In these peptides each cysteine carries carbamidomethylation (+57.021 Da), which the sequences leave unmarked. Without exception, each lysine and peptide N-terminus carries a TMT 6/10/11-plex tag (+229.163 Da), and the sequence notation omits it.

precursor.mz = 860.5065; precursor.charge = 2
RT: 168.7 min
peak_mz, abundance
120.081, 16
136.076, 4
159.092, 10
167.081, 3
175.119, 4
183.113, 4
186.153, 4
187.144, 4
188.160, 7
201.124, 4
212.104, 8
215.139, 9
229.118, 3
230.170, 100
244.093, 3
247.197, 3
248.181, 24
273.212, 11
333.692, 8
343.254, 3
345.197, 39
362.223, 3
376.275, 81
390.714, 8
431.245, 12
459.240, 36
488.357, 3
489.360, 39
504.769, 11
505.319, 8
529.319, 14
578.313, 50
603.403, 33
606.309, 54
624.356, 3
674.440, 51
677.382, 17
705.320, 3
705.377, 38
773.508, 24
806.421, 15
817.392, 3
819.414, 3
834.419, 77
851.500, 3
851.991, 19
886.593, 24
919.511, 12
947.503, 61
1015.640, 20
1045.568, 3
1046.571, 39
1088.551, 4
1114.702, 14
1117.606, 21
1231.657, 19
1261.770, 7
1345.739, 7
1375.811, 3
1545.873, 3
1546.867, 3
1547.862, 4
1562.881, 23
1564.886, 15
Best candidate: DNFVELVANLK
Match confidence: 99%
Monoisotopic mass: 1718.9973 Da
Share of listed intensity explained: 80%
Bonds covered: 10 of 10
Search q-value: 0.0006
From protein: Programmed cell death 6-interacting protein (PDCD6IP, Q8WUM4)
Peak annotations: 230.170 (whole tag), 376.275 (y1), 834.419 (b5), 947.503 (b6), 606.309 (b3), 674.440 (y4), 578.313 (a3), 489.360 (y2), 1046.571 (b7), 345.197 (b1), 705.377 (b4), 459.240 (b2), 603.403 (y3), 773.508 (y5), 886.593 (y6), 1117.606 (b8), 1015.640 (y7), 1231.657 (b9), 851.991 (parent-NH3^2), 677.382 (a4), 120.081 (imm F), 806.421 (a5), 1114.702 (y8), 431.245 (a2), 919.511 (a6), 1261.770 (y9), 201.124 (internal-VE-CO), 229.118 (internal-VE), 817.392 (b5-NH3), 1375.811 (y10), 851.500 (parent-H2O^2)

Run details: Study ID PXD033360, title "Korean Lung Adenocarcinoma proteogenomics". The sample was sourced from Homo sapiens. Sample conditions: material: lung tissue; clinical group: never-smoker lung adenocarcinoma without EGFR or ALK alteration; extract: tryptic peptides, high-pH reversed-phase fraction, global proteome; fraction: 10. The sample was digested using trypsin. Spectra were acquired by HCD fragmentation; the instrument was Q Exactive.